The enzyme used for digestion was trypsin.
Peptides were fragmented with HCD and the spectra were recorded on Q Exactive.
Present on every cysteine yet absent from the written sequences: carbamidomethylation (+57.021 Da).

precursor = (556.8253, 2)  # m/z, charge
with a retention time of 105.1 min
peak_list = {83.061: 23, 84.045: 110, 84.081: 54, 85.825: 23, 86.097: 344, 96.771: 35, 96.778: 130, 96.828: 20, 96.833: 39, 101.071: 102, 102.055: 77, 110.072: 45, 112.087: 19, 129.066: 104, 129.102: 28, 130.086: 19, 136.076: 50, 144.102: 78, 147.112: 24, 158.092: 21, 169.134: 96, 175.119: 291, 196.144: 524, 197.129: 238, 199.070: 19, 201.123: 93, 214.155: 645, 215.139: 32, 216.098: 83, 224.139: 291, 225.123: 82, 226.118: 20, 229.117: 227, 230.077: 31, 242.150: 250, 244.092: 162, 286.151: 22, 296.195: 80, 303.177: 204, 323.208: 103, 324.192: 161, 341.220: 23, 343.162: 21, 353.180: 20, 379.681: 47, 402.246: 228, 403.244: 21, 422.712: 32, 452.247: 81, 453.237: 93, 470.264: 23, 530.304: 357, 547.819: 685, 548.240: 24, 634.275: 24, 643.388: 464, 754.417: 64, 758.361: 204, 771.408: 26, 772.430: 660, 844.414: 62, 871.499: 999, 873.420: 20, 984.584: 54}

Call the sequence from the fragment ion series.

Precursor m/z = 556.8253, charge = 2+, neutral mass = 1111.636 Da.

For the y series, read from the C-terminus and start from water plus a proton (19.018):
y1 175.119: +156.101 = R
y2 303.177: +128.058 = Q
y3 402.246: +99.069 = V
y4 530.304: +128.058 = Q
y5 643.388: +113.084 = L/I
y6 772.430: +129.042 = E
y7 871.499: +99.069 = V
y8 984.584: +113.085 = L/I
How far from the last y ion to MH+? 128.06 = Q

b series from the N-terminal end, starting value H+ (1.007):
b2 242.150: +241.143 = a gap that fits L/I + Q (order open)
b3 341.220: +99.070 = V
b4 470.264: +129.044 = E

Sequence matched: QIVELQVQR (theoretical mass 1111.635 Da). Telling L from I takes more than these masses.

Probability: 0.99
Annotated peaks: immonium E-H2O at 84.045, immonium L/I at 86.097, a1 at 101.071, immonium E at 102.055, immonium R-NH3 at 112.087, y1-NH3 at 158.092, y1 at 175.119, int(VE-CO) at 201.123, a2 at 214.155, b2-H2O at 224.139, b2-NH3 at 225.123, int(VE) at 229.117, b2 at 242.150, y2-NH3 at 286.151, y2 at 303.177, b3-H2O at 323.208, b3-NH3 at 324.192, b3 at 341.220, y3 at 402.246, b4-H2O at 452.247, b4-NH3 at 453.237, b4 at 470.264, y4 at 530.304, prec-H2O(2+) at 547.819, y5 at 643.388, y6-H2O at 754.417, y6 at 772.430, y7 at 871.499, y8 at 984.584